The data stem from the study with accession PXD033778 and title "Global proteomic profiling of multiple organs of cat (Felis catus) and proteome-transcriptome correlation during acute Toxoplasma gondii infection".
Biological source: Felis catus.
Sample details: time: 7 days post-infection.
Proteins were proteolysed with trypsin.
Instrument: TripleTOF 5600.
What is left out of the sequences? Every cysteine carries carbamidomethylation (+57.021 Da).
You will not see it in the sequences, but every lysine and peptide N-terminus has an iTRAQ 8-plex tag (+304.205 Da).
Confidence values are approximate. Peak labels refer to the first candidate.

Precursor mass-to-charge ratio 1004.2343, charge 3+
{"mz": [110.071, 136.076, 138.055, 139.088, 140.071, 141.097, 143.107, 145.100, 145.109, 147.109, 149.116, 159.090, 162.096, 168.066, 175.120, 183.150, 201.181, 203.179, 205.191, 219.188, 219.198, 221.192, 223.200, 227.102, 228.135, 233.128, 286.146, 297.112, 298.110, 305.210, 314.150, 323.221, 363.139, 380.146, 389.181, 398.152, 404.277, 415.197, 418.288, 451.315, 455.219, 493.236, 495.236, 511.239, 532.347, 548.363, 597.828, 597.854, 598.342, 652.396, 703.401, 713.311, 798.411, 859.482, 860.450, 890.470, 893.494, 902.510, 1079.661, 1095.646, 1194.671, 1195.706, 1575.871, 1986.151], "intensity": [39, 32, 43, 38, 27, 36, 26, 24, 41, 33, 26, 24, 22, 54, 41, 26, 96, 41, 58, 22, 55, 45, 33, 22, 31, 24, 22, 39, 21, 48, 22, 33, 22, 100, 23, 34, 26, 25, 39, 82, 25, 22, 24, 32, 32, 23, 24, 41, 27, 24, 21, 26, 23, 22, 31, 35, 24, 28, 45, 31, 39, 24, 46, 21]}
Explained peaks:
m/z 451.315: y1 +K
m/z 418.288: b1 +L
m/z 532.347: b2 +N
m/z 1079.661: b4 +KD
m/z 1194.671: b5 +D
m/z 597.854: b5²⁺
m/z 1575.871: b9
m/z 893.494: b11-NH3²⁺
m/z 305.210: intact tag
Peptide: LNKDDPIGNINLAMEIAEK (90%)
Modified residues: only the fixed ones
Calculated monoisotopic mass: 3009.6937 Da
Precursor mass error: -4.2 ppm
Share of listed intensity explained: 18%
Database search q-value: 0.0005
Organism: Felis catus